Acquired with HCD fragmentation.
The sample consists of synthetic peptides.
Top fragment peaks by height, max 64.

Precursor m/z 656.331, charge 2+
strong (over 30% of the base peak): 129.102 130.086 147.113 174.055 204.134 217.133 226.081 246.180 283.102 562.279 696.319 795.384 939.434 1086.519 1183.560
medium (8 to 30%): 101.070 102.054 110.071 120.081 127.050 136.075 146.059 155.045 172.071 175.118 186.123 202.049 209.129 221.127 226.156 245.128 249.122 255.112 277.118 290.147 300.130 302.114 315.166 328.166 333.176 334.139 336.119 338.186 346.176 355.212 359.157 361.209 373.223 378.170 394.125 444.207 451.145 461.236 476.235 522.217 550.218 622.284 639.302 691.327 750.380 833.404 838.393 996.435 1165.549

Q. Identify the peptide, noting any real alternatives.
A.
- KPFTFETQEGK: 99%

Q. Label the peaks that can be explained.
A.
101.070 imm(Q)
102.054 imm(E)
120.081 imm(F)
129.102 y1-H2O
130.086 y1-NH3
147.113 y1
186.123 y2-H2O
204.134 y2
209.129 b2-NH3
226.156 b2
315.166 y3-H2O
328.166 int PFT-H2O
333.176 y3
346.176 int PFT
355.212 b3-H2O
359.157 int ETQ
373.223 b3
444.207 y4-NH3
461.236 y4
562.279 y5
622.284 int PFTFE
691.327 y6
750.380 b6
838.393 y7
939.434 y8
1165.549 b10
1183.560 y10

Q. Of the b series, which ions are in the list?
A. b2, b3, b6 and b10.

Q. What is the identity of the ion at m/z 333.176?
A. At m/z 333.176 the ion is y3, which denotes the last 3 residues (EGK), charge 1+.